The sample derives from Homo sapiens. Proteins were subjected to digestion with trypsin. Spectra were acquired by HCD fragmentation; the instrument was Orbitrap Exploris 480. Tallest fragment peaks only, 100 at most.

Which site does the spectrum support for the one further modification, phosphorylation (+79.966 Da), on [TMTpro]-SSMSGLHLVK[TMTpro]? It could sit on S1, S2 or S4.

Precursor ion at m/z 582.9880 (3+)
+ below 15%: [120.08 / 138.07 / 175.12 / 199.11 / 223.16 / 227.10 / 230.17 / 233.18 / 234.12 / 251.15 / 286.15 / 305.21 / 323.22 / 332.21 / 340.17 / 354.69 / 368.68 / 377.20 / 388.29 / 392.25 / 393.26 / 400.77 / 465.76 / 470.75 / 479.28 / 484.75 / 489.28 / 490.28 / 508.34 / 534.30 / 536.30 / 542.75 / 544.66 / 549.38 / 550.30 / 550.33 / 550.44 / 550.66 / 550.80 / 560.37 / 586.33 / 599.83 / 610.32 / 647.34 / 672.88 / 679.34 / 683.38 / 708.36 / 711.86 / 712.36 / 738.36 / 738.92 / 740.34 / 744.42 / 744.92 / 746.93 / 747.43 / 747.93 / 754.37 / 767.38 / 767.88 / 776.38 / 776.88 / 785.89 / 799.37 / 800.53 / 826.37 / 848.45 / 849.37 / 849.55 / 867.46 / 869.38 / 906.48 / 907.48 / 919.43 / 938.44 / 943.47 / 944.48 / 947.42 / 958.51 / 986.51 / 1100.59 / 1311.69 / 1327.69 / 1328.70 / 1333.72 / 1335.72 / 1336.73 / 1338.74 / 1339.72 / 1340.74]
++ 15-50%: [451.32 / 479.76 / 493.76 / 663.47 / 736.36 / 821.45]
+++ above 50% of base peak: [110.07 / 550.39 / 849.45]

Checked against b(2) at 479.28 and b(3) at 610.32: S4 fits, no fit for S2. The assignment to S4 agrees with b(1) at 392.25, b(2) at 479.28 and b(3) at 610.32, while the assignment to S1 does not. The modification is located at S4, i.e. [TMTpro]-SSMS[Phospho]GLHLVK[TMTpro].

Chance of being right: 0.99
Interpreted peaks: 110.07 -> immonium H, 223.16 -> int LH-CO, 251.15 -> int LH, 305.21 -> whole tag, 392.25 -> b(1), 400.77 -> y(4)^2+, 451.32 -> y(1), 479.28 -> b(2), 493.76 -> b(7)-H3PO4^2+, 542.75 -> b(7)^2+, 550.30 -> b(8)-H3PO4^2+, 550.33 -> p-H3PO4^3+, 550.39 -> y(2), 599.83 -> b(9)-H3PO4^2+, 610.32 -> b(3), 663.47 -> y(3), 679.34 -> b(4)-H3PO4, 736.36 -> b(5)-H3PO4, 800.53 -> y(4), 849.45 -> b(6)-H3PO4, 919.43 -> a(6), 947.42 -> b(6), 986.51 -> b(7)-H3PO4